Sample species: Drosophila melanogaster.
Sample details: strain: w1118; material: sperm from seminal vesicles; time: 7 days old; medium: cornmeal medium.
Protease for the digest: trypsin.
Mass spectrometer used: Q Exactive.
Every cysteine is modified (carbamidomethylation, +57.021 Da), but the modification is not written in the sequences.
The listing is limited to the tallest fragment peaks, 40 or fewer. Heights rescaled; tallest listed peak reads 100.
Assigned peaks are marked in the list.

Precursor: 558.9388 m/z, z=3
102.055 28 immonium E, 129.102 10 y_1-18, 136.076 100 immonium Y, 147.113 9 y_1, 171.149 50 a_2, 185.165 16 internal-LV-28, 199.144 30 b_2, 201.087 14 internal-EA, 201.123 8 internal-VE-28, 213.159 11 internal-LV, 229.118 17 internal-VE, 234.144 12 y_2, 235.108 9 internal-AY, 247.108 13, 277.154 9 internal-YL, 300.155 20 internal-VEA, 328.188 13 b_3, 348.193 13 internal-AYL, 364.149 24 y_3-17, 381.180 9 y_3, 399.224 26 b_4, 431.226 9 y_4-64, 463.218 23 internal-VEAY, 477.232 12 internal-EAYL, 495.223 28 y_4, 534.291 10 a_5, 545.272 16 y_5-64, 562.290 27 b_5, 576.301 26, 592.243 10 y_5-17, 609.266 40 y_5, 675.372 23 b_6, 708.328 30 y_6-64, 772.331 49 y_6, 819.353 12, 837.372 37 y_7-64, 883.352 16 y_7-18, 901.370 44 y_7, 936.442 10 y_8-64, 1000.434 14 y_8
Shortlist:
1. VVEAYLVEYNNM[+15.9949]SK	99%
Calculated monoisotopic mass: 1673.7971 Da | Error: -1.5 ppm | Share of listed intensity explained: 94% | From protein: Dynein axonemal heavy chain 7 (Dhc36C, A0A6H2EJG3) | Organism: Drosophila melanogaster | Order not shown by the fragments: none